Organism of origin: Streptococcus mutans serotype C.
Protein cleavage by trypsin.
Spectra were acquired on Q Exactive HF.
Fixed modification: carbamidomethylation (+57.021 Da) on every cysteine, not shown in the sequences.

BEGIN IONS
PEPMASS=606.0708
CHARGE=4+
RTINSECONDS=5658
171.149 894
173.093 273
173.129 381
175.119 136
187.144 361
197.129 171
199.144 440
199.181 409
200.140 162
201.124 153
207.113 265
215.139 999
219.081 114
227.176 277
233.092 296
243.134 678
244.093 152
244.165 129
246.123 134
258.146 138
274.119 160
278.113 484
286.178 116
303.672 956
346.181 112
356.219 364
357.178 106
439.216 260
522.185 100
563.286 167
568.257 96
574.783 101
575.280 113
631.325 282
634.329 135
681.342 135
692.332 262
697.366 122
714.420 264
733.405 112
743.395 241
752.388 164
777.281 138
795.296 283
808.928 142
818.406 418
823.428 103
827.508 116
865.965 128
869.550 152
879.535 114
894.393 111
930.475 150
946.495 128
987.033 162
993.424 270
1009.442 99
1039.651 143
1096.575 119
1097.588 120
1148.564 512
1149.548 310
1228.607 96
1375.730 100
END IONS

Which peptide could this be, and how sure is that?
#1 TAYNIELIELLSDKHLEYEK - 0.99

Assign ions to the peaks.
{"173.093": "b2", "258.146": "y2-H2O", "356.219": "int(IEL)", "357.178": "int(NIE)", "439.216": "y3", "563.286": "b5", "568.257": "y4", "574.783": "y9²⁺", "575.280": "y9²⁺ iso1", "631.325": "y10²⁺", "681.342": "y5", "692.332": "b6", "743.395": "y12-H2O²⁺", "752.388": "y12²⁺", "808.928": "y13²⁺", "818.406": "y6", "946.495": "y7", "1148.564": "y9"}

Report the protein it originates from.
DNA-directed RNA polymerase subunit epsilon (rpoY, A0AAX1K0I5), residues 47 to 66.